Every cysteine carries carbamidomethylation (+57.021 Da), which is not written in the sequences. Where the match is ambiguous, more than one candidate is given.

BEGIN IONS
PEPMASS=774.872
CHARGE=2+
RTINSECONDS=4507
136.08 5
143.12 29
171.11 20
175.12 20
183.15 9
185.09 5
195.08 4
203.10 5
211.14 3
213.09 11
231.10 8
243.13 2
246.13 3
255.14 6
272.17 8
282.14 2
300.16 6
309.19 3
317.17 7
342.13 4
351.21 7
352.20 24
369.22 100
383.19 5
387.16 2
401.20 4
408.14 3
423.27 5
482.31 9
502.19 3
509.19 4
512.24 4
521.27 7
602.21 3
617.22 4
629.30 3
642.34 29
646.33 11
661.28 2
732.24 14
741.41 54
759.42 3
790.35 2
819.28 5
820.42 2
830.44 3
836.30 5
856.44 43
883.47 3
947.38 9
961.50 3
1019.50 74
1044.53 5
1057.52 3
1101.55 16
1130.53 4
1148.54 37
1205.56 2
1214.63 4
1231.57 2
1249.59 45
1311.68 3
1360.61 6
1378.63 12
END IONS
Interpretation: GIETEYDVCIPPR, weak, 50% / GLETEYDVCIPPR, weak, 50%
Fragment matches for the first candidate: 136.08 immonium Y, 143.12 a(2), 171.11 b(2), 175.12 y(1), 183.15 int IP-28, 203.10 int ET-28, 211.14 int IP, 213.09 int ET-18, 231.10 int ET, 243.13 int IE, 255.14 y(2)-17, 272.17 y(2), 282.14 b(3)-18, 300.16 b(3), 351.21 y(3)-18, 352.20 y(3)-17, 369.22 y(3), 383.19 b(4)-18, 401.20 b(4), 408.14 int EYD, 482.31 y(4), 509.19 int TEYD, 512.24 b(5)-18, 642.34 y(5), 741.41 y(6), 856.44 y(7), 1019.50 y(8), 1130.53 y(9)-18, 1148.54 y(9), 1231.57 y(10)-18, 1249.59 y(10), 1360.61 y(11)-18, 1378.63 y(11)

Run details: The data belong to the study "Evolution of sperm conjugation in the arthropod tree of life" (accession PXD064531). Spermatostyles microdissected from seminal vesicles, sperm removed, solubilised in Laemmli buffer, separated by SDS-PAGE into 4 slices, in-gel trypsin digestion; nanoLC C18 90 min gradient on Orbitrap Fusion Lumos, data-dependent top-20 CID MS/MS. Recorded for this sample: organism: Cuerna striata; material: spermatostyles (pooled from several males); extract: SDS-PAGE gel slice, in-gel tryptic digest; fraction: gel slice 2. Proteins were proteolysed with trypsin. Instrument = Orbitrap Fusion Lumos.